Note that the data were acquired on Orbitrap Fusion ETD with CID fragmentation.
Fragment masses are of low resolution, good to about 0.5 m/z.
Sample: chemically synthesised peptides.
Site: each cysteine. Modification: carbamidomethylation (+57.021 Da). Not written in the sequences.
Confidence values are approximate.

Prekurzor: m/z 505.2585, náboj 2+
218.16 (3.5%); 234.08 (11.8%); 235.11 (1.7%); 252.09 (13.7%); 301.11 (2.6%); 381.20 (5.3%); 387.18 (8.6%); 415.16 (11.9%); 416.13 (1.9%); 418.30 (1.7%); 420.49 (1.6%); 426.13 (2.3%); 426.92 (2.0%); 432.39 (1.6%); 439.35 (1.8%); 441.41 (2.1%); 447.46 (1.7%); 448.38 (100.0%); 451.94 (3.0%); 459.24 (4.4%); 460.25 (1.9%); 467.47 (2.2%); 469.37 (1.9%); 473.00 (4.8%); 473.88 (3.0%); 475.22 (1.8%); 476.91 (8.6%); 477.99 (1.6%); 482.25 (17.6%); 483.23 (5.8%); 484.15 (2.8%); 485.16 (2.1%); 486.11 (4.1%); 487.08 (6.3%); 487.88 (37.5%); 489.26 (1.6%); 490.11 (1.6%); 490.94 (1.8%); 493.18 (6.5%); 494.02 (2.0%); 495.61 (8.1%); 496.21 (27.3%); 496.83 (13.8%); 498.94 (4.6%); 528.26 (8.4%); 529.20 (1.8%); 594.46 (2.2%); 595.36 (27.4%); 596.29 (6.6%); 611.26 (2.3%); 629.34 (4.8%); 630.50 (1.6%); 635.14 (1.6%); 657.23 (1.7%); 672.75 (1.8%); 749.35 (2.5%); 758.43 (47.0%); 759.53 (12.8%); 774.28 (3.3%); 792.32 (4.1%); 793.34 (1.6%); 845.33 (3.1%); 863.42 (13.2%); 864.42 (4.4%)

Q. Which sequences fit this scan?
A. GGHYITYAK
Conf.: firm

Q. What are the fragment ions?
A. 218.16 (y2); 234.08 (b3-H2O); 252.09 (b3); 381.20 (y3); 387.18 (a4); 415.16 (b4); 416.13 (b4 isotope); 448.38 (y7++); 476.91 (y8++); 482.25 (y4); 483.23 (y4 isotope); 496.21 (parent-H2O++); 528.26 (b5); 529.20 (b5 isotope); 595.36 (y5); 596.29 (y5 isotope); 611.26 (b6-H2O); 629.34 (b6); 630.50 (b6 isotope); 758.43 (y6); 759.53 (y6 isotope); 774.28 (b7-H2O); 792.32 (b7); 793.34 (b7 isotope); 845.33 (b8-H2O); 863.42 (b8); 864.42 (b8 isotope)

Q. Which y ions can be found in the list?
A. y2, y3, y4, y5, y6, y7 and y8.